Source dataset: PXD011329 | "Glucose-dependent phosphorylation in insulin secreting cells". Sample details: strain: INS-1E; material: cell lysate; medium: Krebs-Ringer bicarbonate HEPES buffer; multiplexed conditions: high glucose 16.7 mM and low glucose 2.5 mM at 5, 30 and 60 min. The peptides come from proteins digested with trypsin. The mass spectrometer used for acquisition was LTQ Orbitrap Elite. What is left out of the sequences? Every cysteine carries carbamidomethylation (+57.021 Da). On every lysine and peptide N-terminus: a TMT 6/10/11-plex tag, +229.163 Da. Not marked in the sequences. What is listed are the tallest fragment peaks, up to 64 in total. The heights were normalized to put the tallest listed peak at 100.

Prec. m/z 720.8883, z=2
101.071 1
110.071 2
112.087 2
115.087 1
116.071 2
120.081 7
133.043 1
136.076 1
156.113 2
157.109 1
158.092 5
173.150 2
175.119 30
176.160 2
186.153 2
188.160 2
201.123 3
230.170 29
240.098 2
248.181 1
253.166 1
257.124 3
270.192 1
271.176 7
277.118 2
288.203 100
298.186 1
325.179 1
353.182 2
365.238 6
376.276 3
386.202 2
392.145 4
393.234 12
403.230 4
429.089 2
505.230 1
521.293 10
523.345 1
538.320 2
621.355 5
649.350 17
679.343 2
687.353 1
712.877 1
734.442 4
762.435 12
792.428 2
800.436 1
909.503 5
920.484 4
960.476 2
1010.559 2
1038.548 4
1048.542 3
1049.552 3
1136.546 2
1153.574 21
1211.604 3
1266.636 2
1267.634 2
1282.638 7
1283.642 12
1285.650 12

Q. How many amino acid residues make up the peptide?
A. Number of residues: 9.

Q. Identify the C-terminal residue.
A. R (arginine).

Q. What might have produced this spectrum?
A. YQQLFEDIR (secure)

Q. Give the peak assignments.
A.
175.119: y1
288.203: y2
403.230: y3
679.343: y5
792.428: y6
920.484: y7
1048.542: y8
393.234: b1
521.293: b2
649.350: b3
762.435: b4
909.503: b5
1038.548: b6
1153.574: b7
157.109: y1-H2O
158.092: y1-NH3
270.192: y2-H2O
271.176: y2-NH3
386.202: y3-NH3
1136.546: b7-NH3
365.238: a1
621.355: a3
734.442: a4
257.124: internal QQ
277.118: internal FE
392.145: internal FED
505.230: internal LFED
101.071: immonium Q
112.087: immonium R-NH3
120.081: immonium F
136.076: immonium Y
230.170: cleaved tag
1049.552: y8 iso1

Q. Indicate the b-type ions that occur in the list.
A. b1, b2, b3, b4, b5, b6 and b7.